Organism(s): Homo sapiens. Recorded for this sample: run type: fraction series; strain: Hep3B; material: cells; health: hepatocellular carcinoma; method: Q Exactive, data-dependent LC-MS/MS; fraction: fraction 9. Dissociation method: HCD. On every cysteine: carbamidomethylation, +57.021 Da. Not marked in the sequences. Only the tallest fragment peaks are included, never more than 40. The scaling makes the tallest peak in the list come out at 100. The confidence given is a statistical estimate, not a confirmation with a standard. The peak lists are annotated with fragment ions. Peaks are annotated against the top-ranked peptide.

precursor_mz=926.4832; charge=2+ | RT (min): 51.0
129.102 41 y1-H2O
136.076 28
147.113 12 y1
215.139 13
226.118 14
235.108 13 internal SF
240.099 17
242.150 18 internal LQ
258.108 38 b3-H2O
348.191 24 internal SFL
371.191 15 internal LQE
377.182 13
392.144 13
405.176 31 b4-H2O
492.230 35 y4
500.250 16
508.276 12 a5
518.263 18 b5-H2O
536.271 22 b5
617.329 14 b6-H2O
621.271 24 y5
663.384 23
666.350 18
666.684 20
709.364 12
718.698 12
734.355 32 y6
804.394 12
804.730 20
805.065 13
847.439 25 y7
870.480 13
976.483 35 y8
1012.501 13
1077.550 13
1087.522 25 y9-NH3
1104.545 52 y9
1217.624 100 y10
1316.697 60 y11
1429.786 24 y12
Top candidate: STSFLVLQEILESEEK, almost certain
Chemical formula: C82H134N18O30
Theoretical neutral mass: 1850.9513 Da
Matched intensity: 70%
Protein: PDZ and LIM domain protein 1 (PDLIM1, O00151)
Species: Homo sapiens
Residues the ladder does not order: S1-F4, S13-E15